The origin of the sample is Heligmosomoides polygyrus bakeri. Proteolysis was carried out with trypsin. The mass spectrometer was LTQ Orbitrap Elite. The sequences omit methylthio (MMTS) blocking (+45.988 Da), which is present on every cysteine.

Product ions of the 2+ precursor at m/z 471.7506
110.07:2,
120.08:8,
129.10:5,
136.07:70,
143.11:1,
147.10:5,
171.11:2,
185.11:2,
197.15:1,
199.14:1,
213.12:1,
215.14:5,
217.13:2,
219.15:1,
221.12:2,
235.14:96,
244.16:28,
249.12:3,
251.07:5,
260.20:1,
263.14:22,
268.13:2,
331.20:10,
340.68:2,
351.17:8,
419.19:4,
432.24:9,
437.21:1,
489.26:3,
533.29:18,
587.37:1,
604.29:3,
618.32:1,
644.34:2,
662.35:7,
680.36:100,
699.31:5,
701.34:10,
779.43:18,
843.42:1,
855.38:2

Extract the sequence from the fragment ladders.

Charge 2+ and m/z 471.7506 put the neutral mass of the precursor at 941.487 Da.

y series, read from the C-terminus, beginning at water plus a proton (19.018):
y2 244.16: +225.14 = possibly K + P (order not shown)
y3 331.20: +87.04 = S
y4 432.24: +101.04 = T
y5 533.29: +101.05 = T
y6 680.36: +147.07 = F
y7 779.43: +99.07 = V
MH+ exceeds the last y ion by 163.06, corresponding to Y

These steps get as far as YVFTTS<225.14>, leaving the gaps open.

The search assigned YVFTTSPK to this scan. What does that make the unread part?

The gap of 225.14 is PK, calculated 225.148.
The whole peptide comes to 941.486 Da, against 941.487 measured.

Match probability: 99%
Peak labels:
244.16: y2+
331.20: y3+
432.24: y4+
533.29: y5+
680.36: y6+
340.68: y6++
779.43: y7+
263.14: b2+
662.35: y6-H2O+
235.14: a2+
249.12: int(FT)
120.08: imm. F
136.07: imm. Y